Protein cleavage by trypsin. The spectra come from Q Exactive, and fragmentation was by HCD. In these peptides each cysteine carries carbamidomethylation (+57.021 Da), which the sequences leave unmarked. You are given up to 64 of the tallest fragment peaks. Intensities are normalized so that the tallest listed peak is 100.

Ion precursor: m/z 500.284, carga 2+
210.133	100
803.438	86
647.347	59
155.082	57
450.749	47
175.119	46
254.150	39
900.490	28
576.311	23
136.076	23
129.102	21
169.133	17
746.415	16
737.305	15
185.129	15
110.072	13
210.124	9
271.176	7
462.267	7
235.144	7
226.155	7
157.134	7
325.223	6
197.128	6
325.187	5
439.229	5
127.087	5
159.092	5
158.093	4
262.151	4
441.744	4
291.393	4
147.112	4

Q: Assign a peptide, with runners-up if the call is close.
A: VPGVANTVSR, high, 99%

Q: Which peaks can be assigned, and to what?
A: internal-PG-CO (127.087) | internal-PG (155.082) | y1-NH3 (158.093) | a2 (169.133) | y1 (175.119) | b2 (197.128) | a3 (226.155) | b3 (254.150) | y2 (262.151) | internal-PGVA (325.187) | internal-PGVAN (439.229) | y9-H2O 2+ (441.744) | y9 2+ (450.749) | y4 (462.267) | y5 (576.311) | y6 (647.347) | y7 (746.415) | y8 (803.438) | y9 (900.490)

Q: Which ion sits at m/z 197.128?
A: m/z 197.128 is labelled b2, which refers to the first 2 residues (VP), charge 1+.